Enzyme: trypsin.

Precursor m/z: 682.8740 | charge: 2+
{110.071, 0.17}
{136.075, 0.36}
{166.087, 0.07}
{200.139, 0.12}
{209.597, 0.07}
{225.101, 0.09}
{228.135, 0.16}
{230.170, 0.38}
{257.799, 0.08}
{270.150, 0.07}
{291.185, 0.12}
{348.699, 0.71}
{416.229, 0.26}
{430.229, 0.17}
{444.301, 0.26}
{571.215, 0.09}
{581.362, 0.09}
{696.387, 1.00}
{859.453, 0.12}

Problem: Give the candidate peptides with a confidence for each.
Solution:
* [TMT6plex]-LTHDYINLF (98%)

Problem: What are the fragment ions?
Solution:
| m/z | ion |
|---|---|
| 166.09 | y1 |
| 444.30 | b2 |
| 581.36 | b3 |
| 696.39 | b4 |
| 348.70 | b4 2+ |
| 859.45 | b5 |
| 430.23 | b5 2+ |
| 200.14 | internal-IN-CO |
| 228.14 | internal-IN |
| 110.07 | Imm-H |
| 136.08 | Imm-Y |
| 230.17 | whole tag |

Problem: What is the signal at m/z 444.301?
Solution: m/z 444.301: b2, the first 2 residues (LT), charge 1+.

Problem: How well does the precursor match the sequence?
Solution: Since the calculated m/z is 682.8742, the error works out to -0.3 ppm.

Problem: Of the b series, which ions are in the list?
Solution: b2, b3, b4 and b5.